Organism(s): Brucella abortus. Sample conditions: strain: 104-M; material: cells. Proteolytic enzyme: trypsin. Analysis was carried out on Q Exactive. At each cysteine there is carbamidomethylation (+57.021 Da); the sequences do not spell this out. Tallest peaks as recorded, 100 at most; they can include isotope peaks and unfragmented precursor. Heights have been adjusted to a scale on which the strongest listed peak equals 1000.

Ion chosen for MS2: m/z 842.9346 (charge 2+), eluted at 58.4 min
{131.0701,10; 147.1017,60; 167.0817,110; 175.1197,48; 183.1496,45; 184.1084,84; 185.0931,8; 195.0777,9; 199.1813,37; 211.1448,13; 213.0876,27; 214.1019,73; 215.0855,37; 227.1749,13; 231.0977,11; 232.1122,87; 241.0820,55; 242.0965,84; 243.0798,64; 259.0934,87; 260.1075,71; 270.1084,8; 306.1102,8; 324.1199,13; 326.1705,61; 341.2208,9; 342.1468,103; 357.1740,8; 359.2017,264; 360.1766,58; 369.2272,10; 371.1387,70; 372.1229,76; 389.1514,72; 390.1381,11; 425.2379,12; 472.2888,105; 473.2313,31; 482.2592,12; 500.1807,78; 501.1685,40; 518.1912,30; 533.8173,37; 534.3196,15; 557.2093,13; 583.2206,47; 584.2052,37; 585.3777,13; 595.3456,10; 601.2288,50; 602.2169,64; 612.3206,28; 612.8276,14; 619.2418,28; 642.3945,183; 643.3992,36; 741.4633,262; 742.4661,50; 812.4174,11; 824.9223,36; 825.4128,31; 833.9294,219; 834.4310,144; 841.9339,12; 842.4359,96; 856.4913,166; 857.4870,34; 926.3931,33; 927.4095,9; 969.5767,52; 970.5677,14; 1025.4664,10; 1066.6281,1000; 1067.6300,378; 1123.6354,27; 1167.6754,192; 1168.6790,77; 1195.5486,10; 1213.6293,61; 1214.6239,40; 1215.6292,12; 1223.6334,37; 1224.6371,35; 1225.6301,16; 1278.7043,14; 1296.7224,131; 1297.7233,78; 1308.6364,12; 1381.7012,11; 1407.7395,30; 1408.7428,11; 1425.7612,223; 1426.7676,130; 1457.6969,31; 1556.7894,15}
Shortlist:
1. QMEETPIDVGLLPSR (0.99)
Mods: none
Calculated monoisotopic mass: 1683.8502 Da
Precursor error: +2.7 ppm
Explained intensity: 82%
Bonds covered: 13 of 14
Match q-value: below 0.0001
From protein: Glycosyl transferase WboA (wboA, Q57DE6)
Taxon: Brucella abortus
Residues the ladder does not order: P13-S14
Matched peaks:
ion	m/z
internal PS-H2O	167.0817
y1	175.1197
internal PI-CO	183.1496
internal PS	185.0931
internal LL-CO	199.1813
internal PI	211.1448
internal ET-H2O	213.0876
internal LL	227.1749
internal ET	231.0977
a2	232.1122
internal EE-H2O	241.0820
b2-H2O	242.0965
b2-NH3	243.0798
internal EE	259.0934
b2	260.1075
internal PID	326.1705
y3	359.2017
b3-H2O	371.1387
b3-NH3	372.1229
b3	389.1514
internal PIDV	425.2379
y4	472.2888
internal PIDVG	482.2592
b4-H2O	500.1807
b4-NH3	501.1685
b4	518.1912
y10^2	533.8173
y10^2 iso1	534.3196
y5	585.3777
internal PIDVGL	595.3456
b5-H2O	601.2288
b5-NH3	602.2169
b5	619.2418
y6	642.3945
y6 iso1	643.3992
y7	741.4633
y7 iso1	742.4661
prec-H2O^2	833.9294
prec-H2O^2 iso1	834.4310
y8	856.4913
y8 iso1	857.4870
b8-H2O	926.3931
y9	969.5767
b9-H2O	1025.4664
y10	1066.6281
y10 iso1	1067.6300
y11	1167.6754
y11 iso1	1168.6790
y12-H2O	1278.7043
y12	1296.7224
y12 iso1	1297.7233
y13-H2O	1407.7395
y13-H2O iso1	1408.7428
y13	1425.7612
y13 iso1	1426.7676
y14	1556.7894